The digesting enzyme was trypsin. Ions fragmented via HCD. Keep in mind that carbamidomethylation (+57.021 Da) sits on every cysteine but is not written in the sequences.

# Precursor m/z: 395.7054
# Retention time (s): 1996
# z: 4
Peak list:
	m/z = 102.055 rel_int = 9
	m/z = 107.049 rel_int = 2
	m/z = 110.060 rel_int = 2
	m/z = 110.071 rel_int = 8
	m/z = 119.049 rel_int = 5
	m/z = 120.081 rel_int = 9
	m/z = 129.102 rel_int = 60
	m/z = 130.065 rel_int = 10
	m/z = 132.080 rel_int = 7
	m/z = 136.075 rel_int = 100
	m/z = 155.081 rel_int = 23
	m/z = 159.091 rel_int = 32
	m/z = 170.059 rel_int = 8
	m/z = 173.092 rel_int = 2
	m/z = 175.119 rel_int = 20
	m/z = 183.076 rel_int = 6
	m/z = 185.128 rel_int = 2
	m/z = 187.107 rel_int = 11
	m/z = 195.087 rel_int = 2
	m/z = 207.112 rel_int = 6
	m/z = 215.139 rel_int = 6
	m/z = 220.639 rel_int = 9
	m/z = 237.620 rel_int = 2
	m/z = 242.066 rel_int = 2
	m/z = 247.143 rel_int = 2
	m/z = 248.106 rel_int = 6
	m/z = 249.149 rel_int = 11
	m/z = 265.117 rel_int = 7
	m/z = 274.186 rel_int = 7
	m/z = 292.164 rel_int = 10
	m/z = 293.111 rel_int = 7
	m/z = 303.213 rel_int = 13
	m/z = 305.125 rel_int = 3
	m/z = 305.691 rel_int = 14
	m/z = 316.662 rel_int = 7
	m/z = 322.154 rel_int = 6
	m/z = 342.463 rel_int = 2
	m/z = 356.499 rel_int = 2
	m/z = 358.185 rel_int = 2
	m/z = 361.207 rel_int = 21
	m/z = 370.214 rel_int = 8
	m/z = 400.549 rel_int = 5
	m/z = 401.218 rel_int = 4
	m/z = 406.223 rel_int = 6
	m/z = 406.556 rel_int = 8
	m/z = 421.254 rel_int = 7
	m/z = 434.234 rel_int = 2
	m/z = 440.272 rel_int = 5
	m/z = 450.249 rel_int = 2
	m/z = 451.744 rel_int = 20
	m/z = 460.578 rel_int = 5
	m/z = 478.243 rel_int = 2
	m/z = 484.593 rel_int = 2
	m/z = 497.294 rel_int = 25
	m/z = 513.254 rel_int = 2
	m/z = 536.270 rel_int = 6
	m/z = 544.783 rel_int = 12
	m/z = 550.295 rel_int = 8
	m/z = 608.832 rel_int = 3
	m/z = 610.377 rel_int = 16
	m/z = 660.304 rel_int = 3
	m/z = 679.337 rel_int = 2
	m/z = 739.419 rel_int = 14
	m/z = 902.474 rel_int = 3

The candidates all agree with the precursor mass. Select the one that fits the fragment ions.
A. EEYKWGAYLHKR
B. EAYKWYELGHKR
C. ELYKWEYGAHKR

The answer is B. b and y ions with a match: 4 for A, 17 for B and 4 for C.

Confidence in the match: very high, 99%
Fragment ions: 102.055 a1, 110.071 imm H, 136.075 imm Y, 159.091 imm W, 173.092 a2, 175.119 y1, 183.076 b2-H2O, 195.087 int(GH), 220.639 y3^2, 237.620 b4-H2O^2, 247.143 y6^3, 249.149 y4^2, 265.117 int(YE-CO), 292.164 int(YK), 293.111 int(YE), 303.213 y2, 305.691 y5^2, 361.207 y6-H2O^2, 370.214 y6^2, 406.223 y9^3, 406.556 y9^3 M+1, 440.272 y3, 451.744 y7^2, 460.578 y10^3, 478.243 int(YKW), 497.294 y4, 536.270 y8-NH3^2, 544.783 y8^2, 608.832 y9^2, 610.377 y5, 739.419 y6, 902.474 y7